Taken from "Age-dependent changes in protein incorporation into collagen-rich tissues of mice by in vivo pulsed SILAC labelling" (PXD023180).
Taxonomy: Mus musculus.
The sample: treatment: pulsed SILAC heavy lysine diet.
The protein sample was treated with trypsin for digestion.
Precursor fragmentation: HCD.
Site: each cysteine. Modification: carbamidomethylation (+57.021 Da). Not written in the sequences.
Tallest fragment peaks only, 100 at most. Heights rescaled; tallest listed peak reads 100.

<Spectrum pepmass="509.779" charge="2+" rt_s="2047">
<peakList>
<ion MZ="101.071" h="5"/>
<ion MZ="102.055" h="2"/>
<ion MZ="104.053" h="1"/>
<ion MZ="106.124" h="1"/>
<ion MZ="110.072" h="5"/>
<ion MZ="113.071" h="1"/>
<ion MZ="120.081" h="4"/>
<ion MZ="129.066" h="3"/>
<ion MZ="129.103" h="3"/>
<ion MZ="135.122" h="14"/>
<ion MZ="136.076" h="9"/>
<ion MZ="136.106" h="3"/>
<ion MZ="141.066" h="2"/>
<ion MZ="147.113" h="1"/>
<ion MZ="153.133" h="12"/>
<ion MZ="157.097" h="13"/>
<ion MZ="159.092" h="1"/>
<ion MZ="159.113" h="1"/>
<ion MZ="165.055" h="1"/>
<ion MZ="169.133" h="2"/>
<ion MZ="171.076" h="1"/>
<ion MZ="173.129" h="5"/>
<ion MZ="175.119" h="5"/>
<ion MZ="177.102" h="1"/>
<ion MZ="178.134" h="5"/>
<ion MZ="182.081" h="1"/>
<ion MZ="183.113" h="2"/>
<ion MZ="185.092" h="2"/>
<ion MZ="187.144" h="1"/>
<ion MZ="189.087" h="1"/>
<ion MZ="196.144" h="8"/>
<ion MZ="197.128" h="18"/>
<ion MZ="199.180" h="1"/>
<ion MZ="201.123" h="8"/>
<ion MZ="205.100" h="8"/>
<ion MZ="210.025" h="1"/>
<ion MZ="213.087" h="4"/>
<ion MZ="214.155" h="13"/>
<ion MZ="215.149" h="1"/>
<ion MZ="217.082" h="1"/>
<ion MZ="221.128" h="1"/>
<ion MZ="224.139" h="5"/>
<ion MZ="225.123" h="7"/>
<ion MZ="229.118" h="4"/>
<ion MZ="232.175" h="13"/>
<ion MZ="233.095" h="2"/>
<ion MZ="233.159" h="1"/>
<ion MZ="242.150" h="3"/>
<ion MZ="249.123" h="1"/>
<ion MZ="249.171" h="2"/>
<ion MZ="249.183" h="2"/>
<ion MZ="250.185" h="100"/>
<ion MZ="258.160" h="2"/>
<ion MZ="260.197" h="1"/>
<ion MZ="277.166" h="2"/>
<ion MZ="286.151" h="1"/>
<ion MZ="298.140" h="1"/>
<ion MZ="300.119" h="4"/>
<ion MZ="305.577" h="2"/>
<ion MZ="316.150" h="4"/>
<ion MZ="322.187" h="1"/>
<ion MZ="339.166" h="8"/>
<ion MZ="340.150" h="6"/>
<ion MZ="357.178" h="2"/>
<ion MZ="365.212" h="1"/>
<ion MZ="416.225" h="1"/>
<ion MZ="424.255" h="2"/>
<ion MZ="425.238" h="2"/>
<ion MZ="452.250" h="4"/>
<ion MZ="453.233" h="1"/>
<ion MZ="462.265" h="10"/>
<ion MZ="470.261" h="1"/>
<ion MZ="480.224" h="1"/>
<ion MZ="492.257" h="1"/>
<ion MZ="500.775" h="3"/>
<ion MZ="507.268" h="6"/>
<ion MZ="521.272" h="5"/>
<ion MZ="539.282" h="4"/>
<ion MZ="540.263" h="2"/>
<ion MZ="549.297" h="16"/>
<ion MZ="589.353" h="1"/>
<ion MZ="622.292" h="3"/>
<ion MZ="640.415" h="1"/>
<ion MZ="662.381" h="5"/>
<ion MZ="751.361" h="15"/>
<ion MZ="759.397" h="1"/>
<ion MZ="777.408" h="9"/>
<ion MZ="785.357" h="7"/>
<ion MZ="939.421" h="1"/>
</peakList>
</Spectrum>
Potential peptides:
  QLDLSPDPK[Label:13C(6)] 99%
Mods: a heavy SILAC label on K9
Intensity explained: 69%
Organism: Mus musculus
Observed mass: 1017.543 Da
Fragment annotation:
y1 153.133
y2 250.185
y3 365.212
y4 462.265
y5 549.297
y6 662.381
y7 777.408
b2 242.150
b3 357.178
b4 470.261
y1-H2O 135.122
y1-NH3 136.106
y2-H2O 232.175
y2-NH3 233.159
y7-H2O 759.397
b2-H2O 224.139
b2-NH3 225.123
b3-H2O 339.166
b3-NH3 340.150
b4-H2O 452.250
b4-NH3 453.233
b5-H2O 539.282
b5-NH3 540.263
b7-H2O 751.361
a1 101.071
a2 214.155
p-H2O++ 500.775
int. SP-CO 157.097
int. LS-CO 173.129
int. LS-H2O 183.113
int. SP 185.092
int. LS 201.123
int. PD 213.087
int. LD 229.118
int. DLS-H2O 298.140
int. SPD 300.119
int. DLS 316.150